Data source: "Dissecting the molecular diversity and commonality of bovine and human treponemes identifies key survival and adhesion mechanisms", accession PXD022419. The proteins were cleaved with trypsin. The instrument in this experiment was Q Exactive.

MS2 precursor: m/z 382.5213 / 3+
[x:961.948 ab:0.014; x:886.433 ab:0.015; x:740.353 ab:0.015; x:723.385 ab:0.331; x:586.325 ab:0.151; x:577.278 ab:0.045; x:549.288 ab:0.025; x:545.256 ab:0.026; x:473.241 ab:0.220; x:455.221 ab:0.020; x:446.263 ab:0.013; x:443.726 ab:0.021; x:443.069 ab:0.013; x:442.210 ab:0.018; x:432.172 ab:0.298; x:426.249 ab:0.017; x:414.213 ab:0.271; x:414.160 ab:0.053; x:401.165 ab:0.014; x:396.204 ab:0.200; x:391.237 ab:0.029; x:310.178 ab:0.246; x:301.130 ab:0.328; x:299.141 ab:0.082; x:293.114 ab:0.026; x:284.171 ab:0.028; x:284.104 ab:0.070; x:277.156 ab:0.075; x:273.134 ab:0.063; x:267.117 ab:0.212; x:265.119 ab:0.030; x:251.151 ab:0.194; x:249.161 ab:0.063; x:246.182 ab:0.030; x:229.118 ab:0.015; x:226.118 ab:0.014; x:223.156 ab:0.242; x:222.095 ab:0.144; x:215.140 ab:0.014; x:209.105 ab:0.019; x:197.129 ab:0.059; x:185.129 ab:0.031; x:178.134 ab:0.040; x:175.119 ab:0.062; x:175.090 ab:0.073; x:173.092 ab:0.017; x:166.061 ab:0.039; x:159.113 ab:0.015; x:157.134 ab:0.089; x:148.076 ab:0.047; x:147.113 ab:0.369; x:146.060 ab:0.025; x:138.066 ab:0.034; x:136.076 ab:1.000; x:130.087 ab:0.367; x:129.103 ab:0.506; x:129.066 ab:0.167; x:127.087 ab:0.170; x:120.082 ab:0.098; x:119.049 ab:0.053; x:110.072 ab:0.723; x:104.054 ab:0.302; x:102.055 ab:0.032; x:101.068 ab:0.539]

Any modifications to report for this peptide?
None.

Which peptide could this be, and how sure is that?
GAMYHIYYK [very strong]

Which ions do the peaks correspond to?
- y_1, 147.113
- y_2, 310.178
- y_3, 473.241
- y_4, 586.325
- y_5, 723.385
- y_6 2+, 443.726
- b_2, 129.066
- y_1-H2O, 129.103
- y_1-NH3, 130.087
- internal-HI-CO, 223.156
- internal-IY-CO, 249.161
- internal-HI, 251.151
- internal-YH-CO, 273.134
- internal-IY, 277.156
- internal-YH, 301.130
- internal-YHI, 414.213
- internal-MYH, 432.172
- internal-MYHI, 545.256
- internal-YHIY, 577.278
- Imm-M, 104.054
- Imm-H, 110.072
- Imm-Y, 136.076